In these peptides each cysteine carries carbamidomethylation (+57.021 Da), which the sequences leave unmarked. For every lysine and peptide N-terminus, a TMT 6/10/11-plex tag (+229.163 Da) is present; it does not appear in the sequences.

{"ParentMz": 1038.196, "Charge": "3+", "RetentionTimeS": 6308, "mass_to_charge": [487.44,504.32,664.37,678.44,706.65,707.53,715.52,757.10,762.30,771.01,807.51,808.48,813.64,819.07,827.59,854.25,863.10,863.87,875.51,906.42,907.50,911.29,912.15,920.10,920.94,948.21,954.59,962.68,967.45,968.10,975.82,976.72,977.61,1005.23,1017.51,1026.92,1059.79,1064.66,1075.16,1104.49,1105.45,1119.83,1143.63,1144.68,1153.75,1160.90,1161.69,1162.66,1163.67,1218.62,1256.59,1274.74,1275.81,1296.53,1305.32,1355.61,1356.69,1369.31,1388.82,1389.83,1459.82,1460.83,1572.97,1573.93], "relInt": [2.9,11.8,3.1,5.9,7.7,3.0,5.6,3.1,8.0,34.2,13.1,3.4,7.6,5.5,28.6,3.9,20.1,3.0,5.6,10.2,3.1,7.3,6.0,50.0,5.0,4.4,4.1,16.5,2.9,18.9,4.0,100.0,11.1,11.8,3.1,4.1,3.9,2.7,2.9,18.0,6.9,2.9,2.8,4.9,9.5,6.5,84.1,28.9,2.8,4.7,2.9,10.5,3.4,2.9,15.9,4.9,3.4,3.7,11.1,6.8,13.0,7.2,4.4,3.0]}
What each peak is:
mz,ion
504.32,y2 +QK
807.51,y5 +TSD
906.42,y6 +V
977.61,y7 +A
1064.66,y8 +S
1161.69,y9 +P
1274.74,y10 +L
1388.82,y11 +N
1459.82,y12 +A
1572.97,y13 +I
948.21,y16++ +HGQ
1005.23,y17++ +N
1119.83,y19++ +ND
875.51,b6
1104.49,b8 +ND
1218.62,b9 +N
1355.61,b10 +H
678.44,b10++
771.01,b12++ +GQ
827.59,b13++ +I
863.10,b14++ +A
920.10,b15++ +N
976.72,b16++ +L
1153.75,b20++
1305.32,b23++ +TSD
1369.31,b24++ +Q
487.44,y2-NH3
1143.63,y9-H2O
808.48,y5 M+1
907.50,y6 M+1
1105.45,b8 M+1
1162.66,y9 M+1
1275.81,y10 M+1
1356.69,b10 M+1
1389.83,y11 M+1
1460.83,y12 M+1
1573.93,y13 M+1
Sequences that fit:
#1 LVCSGENDNHGQIANLPSAVTSDQK	99%
Share of listed intensity explained: 79%
Bonds covered: 15 of 24
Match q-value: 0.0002
From protein: Protein ELYS (AHCTF1, Q8WYP5)
Protein positions: 1626-1650
Order not fixed by the main ion series: L1-E6, N7-D8, G11-Q12, T21-D23

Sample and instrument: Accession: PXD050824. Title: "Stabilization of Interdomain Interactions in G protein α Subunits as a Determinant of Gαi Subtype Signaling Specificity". This sample is of Homo sapiens origin. Enzyme: trypsin. Instrument: Orbitrap Fusion; fragmentation: CID. Fragment tolerance: 0.5 m/z.